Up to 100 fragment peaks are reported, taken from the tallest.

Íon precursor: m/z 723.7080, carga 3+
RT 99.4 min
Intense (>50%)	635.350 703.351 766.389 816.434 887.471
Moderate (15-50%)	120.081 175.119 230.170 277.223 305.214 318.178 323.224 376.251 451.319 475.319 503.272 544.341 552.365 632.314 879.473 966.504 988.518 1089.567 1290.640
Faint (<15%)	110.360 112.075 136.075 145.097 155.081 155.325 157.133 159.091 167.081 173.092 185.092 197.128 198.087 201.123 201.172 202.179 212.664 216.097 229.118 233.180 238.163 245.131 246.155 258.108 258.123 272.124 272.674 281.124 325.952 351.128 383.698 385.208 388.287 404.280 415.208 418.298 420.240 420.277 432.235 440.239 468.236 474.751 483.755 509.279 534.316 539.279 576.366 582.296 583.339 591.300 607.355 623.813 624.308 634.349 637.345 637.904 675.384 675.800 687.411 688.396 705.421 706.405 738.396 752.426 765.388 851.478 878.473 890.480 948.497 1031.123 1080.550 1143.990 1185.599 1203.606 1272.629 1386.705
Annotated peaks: y1 (175.119); y2 (246.155); y3 (432.235); y4 (503.272); y5 (632.314); y6 (703.351); y7 (816.434); y8 (887.471); y9 (988.518); y10 (1089.567); y11 (1203.606); y12 (1290.640); b1 (376.251); b2 (475.319); b3 (635.350); b4 (766.389); b5 (879.473); b6 (966.504); b7 (1080.550); y3-NH3 (415.208); y11-H2O (1185.599); y12-H2O (1272.629); y13-NH3 (1386.705); b6-H2O (948.497); a3 (607.355); a4 (738.396); a5 (851.478); internal TA-CO (145.097); internal TA-H2O (155.081); internal TA (173.092); internal NT-H2O (198.087); internal LS (201.123); internal NT (216.097); internal ML (245.131); internal AW (258.123); internal AEA (272.124); internal AIAE (385.208); imm(W) (159.091); tag ion (305.214)
Rank 1: (+304.21)-AVC(+57.02)MLSNTTAIAEAWAR (secure, 99%)
Modified residues: a TMTpro tag on the N-terminus and carbamidomethylation on C3; Elemental formula: C87[13C]7H154N24[15N]2O28S2; Error: -1.0 ppm; Matched intensity: 62%; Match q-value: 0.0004; Precursor neutral mass: 2168.102 Da; Stretches of unproven order: none

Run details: Taxonomy: Homo sapiens. The peptides result from digestion with trypsin. Acquisition details: instrument Orbitrap Exploris 480, fragmentation HCD.